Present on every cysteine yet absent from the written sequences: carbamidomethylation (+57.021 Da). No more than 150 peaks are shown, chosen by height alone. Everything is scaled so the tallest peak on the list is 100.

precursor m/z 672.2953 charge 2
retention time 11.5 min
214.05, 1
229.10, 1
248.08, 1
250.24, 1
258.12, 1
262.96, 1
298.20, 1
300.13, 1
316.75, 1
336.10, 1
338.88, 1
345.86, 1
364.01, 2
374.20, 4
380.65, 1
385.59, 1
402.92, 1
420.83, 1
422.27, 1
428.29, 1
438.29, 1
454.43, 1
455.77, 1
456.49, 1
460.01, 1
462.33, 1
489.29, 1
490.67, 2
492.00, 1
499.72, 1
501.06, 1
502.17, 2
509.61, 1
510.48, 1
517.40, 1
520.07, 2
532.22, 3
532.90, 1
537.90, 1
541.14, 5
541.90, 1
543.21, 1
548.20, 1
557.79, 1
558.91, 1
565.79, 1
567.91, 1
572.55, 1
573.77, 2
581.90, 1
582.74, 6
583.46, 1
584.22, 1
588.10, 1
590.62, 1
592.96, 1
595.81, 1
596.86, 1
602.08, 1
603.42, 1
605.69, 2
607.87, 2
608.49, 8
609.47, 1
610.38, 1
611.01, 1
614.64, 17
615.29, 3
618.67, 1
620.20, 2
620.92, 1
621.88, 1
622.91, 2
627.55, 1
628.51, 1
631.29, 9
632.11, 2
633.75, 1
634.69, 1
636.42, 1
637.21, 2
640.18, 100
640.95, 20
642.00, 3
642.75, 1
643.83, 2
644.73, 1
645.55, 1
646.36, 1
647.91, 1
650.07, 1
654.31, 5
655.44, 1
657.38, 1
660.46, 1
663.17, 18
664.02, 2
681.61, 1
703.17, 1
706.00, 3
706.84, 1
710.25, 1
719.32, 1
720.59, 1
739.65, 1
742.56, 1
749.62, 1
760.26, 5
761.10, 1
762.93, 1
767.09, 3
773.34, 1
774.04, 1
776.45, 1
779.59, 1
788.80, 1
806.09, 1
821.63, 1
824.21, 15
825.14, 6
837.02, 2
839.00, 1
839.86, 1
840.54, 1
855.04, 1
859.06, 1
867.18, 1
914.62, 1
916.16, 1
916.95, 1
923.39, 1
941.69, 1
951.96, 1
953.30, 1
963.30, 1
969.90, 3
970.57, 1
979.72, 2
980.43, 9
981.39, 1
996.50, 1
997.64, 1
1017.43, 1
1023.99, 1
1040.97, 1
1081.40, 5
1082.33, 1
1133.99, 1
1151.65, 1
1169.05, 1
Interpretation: DM(+15.99)TGVGM(+15.99)MDAKR (prob. 80%); or DM(+15.99)TGVGMM(+15.99)DAKR (prob. 15%)
The site of the modification is ambiguous.
Source protein: Elongation factor Ts (tsf, A0A2T5IK99) | Species: Trichococcus patagoniensis | Measured neutral mass: 1342.576 Da
Matched peaks for the first candidate: 374.20 y3; 620.20 y5; 767.09 y6; 824.21 y7; 980.43 y9; 490.67 y9^2; 1081.40 y10; 541.14 y10^2; 614.64 y11^2; 532.22 y10-H2O^2; 502.17 b5-H2O; 706.00 b7-H2O; 663.17 precursor-H2O^2; 706.84 b7-H2O 13C; 825.14 y7 13C; 981.39 y9 13C; 1082.33 y10 13C

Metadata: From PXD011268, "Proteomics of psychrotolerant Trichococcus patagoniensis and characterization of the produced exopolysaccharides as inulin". The material is from Trichococcus patagoniensis. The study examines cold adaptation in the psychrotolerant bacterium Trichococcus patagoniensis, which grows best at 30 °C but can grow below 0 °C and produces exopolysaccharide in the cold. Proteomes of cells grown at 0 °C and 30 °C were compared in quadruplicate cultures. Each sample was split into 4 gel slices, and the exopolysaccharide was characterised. The protease here was trypsin. Spectra from LTQ Orbitrap, fragmentation method CID. Fragments were measured at unit resolution, so match them within 0.5 m/z.